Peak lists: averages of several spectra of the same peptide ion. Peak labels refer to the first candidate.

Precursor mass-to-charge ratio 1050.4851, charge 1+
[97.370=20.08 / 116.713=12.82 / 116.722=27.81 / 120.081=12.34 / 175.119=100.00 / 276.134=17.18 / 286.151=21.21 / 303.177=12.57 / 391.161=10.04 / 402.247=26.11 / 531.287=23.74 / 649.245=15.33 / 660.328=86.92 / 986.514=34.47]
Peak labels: 175.119 (y1); 303.177 (y2); 402.247 (y3); 531.287 (y4); 660.328 (y5); 276.134 (b2); 391.161 (b3); 649.245 (b5); 120.081 (imm F)
Proposed sequence: FQDEEVQR, probability 99%
Matched intensity: 72%; Bonds covered: 6 of 7

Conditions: The sample was obtained from Escherichia coli. Fragmentation type: HCD.